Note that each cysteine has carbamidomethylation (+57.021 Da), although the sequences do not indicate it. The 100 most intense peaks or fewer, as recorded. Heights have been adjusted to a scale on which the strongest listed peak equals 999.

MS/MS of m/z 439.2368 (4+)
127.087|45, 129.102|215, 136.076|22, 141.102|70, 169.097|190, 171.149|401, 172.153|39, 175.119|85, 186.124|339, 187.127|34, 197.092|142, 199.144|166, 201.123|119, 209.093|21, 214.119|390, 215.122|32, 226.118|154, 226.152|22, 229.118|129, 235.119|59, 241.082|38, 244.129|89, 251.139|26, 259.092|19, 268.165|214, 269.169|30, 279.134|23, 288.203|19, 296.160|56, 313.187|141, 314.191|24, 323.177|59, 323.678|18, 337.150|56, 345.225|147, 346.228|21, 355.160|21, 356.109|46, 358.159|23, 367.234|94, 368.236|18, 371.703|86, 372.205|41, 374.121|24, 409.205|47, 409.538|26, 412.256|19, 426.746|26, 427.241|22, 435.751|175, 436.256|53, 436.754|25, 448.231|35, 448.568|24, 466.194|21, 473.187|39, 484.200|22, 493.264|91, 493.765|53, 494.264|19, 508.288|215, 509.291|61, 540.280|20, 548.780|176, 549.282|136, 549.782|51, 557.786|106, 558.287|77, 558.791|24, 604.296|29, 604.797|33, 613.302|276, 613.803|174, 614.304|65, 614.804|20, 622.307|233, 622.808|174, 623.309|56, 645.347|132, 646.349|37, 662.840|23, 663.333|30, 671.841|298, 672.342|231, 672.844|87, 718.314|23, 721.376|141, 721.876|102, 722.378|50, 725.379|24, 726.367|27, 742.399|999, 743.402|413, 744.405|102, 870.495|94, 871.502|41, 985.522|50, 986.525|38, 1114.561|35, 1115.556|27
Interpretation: VNVVVEEDKPHYGLR
Confidence in the match: secure, 99%
Alternatives: -
Modifications: none
Elemental formula: C78H124N22O24
Monoisotopic mass: 1752.9159 Da
Mass error: +1.3 ppm
Share of listed intensity explained: 85%
Source protein: Cancer/testis antigen 55 (CT55, Q8WUE5)
Protein's organism: Homo sapiens
Precursor neutral mass: 1752.918 Da
Labelled peaks:
742.399 → y6
743.402 → y6+i
171.149 → int. VV-CO
214.119 → b2
186.124 → a2
671.841 → y11^2
613.302 → y10-H2O^2
622.307 → y10^2
672.342 → y11^2+i
508.288 → y4
548.780 → y9-H2O^2
435.751 → y7^2
622.808 → y10^2+i
613.803 → y10-H2O^2+i
199.144 → int. VV
345.225 → y3
197.092 → b2-NH3
313.187 → b3
721.376 → y12^2
549.282 → y9-H2O^2+i
645.347 → y5
229.118 → int. VE
201.123 → int. VE-CO
557.786 → y9^2
721.876 → y12^2+i
744.405 → y6+2i
870.495 → y7
493.264 → y8^2
244.129 → int. DK
672.844 → y11^2+2i
371.703 → y6^2
175.119 → y1
558.287 → y9^2+i
614.304 → y10-H2O^2+2i
509.291 → y4+i
235.119 → int. PH
323.177 → y5^2
623.309 → y10^2+2i
296.160 → b3-NH3
493.765 → y8^2+i
436.256 → y7^2+i
549.782 → y9-H2O^2+2i
722.378 → y12^2+2i
985.522 → y8
356.109 → int. EED-H2O
372.205 → y6^2+i
871.502 → y7+i
473.187 → int. VEED
172.153 → int. VV-CO+i
241.082 → int. EE-H2O
986.525 → y8+i
646.349 → y5+i
448.231 → y11^3
1114.561 → y9
187.127 → a2+i
215.122 → b2+i
663.333 → y11-NH3^2
1115.556 → y9+i
436.754 → y7^2+2i
725.379 → y6-NH3
448.568 → y11^3+i
314.191 → b3+i
374.121 → int. EED
558.791 → y9^2+2i
662.840 → y11-H2O^2
358.159 → int. VEE
136.076 → imm(Y)
427.241 → y7-NH3^2
346.228 → y3+i
614.804 → y10-H2O^2+3i
259.092 → int. EE
288.203 → y2
494.264 → y8^2+2i
412.256 → b4
323.678 → y5^2+i

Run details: Sample source (organism): Homo sapiens. Protein digestion was performed with trypsin. Spectra were acquired by HCD fragmentation.